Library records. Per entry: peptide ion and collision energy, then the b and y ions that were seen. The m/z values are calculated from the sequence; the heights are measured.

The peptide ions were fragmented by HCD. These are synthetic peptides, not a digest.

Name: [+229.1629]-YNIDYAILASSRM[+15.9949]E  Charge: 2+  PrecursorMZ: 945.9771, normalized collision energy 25
295.096 | 6% <y2>
393.234 | 31% <b1>
507.276 | 11% <b2>
538.229 | 4% <y4>
620.361 | 18% <b3>
625.261 | 11% <y5>
696.298 | 11% <y6>
735.387 | 100% <b4>
798.933 | 27% <b12(2+)>
809.382 | 14% <y7>
872.451 | 17% <b13(2+)>
898.451 | 13% <b5>
922.466 | 8% <y8>
969.488 | 16% <b6>
993.503 | 7% <y9>
1082.572 | 19% <b7>
1156.567 | 41% <y10>
1195.656 | 10% <b8>
1266.693 | 8% <b9>
1271.594 | 9% <y11>

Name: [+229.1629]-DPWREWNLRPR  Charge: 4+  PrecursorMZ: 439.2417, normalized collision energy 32
175.119 | 3% <y1>
272.172 | 5% <y2>
345.197 | 48% <b1>
421.243 | 5% <y6(2+)>
438.239 | 1% <y9(3+)>
442.250 | 2% <b2>
457.240 | 2% <b5(2+)>
470.590 | 100% <y10(3+)>
485.764 | 4% <y7(2+)>
607.301 | 3% <b7(2+)>
628.329 | 1% <b3>

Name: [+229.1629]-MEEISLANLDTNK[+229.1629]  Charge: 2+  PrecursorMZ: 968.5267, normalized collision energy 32
361.211 | 36% <b1>
376.276 | 44% <y1>
490.253 | 41% <b2>
490.319 | 21% <y2>
591.366 | 100% <y3>
619.296 | 90% <b3>
706.393 | 33% <y4>
732.380 | 59% <b4>
819.412 | 51% <b5>
932.496 | 33% <b6>
933.520 | 49% <y6>
1003.533 | 36% <b7>
1004.557 | 59% <y7>
1204.673 | 44% <y9>
1230.660 | 13% <b9>
1317.758 | 15% <y10>
1345.687 | 33% <b10>
1446.800 | 13% <y11>
1560.778 | 5% <b12>
1575.843 | 10% <y12>